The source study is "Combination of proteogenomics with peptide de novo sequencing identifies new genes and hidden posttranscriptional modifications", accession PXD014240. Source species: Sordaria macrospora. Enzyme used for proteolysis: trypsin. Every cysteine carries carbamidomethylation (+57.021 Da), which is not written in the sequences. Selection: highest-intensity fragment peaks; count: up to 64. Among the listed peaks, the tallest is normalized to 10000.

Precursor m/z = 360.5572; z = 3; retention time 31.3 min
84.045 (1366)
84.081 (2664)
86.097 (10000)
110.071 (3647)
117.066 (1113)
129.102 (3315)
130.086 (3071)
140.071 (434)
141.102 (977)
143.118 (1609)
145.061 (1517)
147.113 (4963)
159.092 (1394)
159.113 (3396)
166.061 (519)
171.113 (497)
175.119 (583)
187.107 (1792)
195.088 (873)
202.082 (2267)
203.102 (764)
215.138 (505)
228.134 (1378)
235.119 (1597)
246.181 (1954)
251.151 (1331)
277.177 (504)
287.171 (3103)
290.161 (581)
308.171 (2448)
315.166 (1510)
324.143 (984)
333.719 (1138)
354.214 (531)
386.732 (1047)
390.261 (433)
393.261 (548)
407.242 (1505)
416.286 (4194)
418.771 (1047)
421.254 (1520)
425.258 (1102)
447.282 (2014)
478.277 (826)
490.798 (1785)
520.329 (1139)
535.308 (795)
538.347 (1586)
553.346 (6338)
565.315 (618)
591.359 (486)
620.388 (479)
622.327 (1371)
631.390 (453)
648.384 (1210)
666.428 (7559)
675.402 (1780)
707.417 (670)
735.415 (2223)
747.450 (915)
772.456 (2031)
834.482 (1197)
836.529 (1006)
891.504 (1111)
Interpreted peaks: 84.08 imm. K-NH3; 86.10 imm. L/I; 110.07 imm. H; 117.07 int. SG-CO; 129.10 y1-H2O; 130.09 y1-NH3; 143.12 int. GI-CO; 145.06 int. SG; 147.11 y1; 159.11 a2; 171.11 int. GI; 187.11 b2; 195.09 int. HG; 202.08 int. SGG; 228.13 int. GGI; 246.18 y2; 251.15 int. LH; 277.18 y5 2+; 308.17 int. LHG; 315.17 int. SGGI; 333.72 y6 2+; 390.26 y7 2+; 407.24 int. HGIV; 416.29 y4; 418.77 y8 2+; 421.25 int. GILH; 447.28 y9 2+; 490.80 y10 2+; 553.35 y5; 666.43 y6; 834.48 b9; 836.53 y8
Leading candidate: VSGGILHGIVK
Confidence: almost certain, 99%
Calculated monoisotopic mass: 1078.6499 Da; Precursor mass error: -0.1 ppm; Backbone bonds with an ion: 9 of 10; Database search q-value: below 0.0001; Taxon: Sordaria macrospora; Precursor neutral mass: 1078.650 Da; Residues whose order the peaks leave open: G8-I9